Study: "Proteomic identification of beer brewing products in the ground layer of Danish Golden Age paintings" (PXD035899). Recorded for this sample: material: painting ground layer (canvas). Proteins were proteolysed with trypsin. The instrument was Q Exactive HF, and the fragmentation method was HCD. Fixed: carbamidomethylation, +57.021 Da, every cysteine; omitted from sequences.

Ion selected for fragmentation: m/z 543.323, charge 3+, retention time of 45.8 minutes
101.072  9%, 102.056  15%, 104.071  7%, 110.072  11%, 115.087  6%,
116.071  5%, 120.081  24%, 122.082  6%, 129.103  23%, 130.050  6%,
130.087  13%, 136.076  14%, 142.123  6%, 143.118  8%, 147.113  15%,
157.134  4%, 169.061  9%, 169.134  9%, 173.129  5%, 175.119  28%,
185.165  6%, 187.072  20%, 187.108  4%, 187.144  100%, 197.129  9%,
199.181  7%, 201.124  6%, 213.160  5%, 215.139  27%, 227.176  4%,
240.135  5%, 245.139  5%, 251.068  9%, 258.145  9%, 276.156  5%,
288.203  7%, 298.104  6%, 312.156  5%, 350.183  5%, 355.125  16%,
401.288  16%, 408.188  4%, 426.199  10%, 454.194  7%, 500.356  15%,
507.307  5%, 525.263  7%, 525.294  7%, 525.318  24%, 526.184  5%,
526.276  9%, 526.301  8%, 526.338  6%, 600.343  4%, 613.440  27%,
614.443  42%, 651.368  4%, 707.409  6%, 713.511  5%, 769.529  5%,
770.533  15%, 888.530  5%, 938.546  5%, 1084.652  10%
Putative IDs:
1. TLLTDPVFRPLVEK: 90%
Calculated monoisotopic mass: 1626.9345 Da
Explained intensity: 37%
Backbone bonds with an ion: 6 of 13
Precursor neutral mass: 1626.947 Da
Residues whose order the peaks leave open: T1-L2, L3-T4, P6-V7, F8-V12
Fragment assignments: 102.056 (immonium E) | 120.081 (immonium F) | 129.103 (y1-H2O) | 130.087 (y1-NH3) | 147.113 (y1) | 187.144 (a2) | 197.129 (b2-H2O) | 215.139 (b2) | 258.145 (y2-H2O) | 276.156 (y2) | 312.156 (DPV internal) | 600.343 (y10²⁺) | 707.409 (y12²⁺) | 888.530 (y7) | 1084.652 (y9)
Apparently also in the isolation window: EGEGVLVLLR/2 at m/z 542.83, with 175.119 (y1) | 187.072 (b2) | 288.203 (y2) | 401.288 (y3) | 500.356 (y4) | 613.440 (y5) | 769.529 (y7)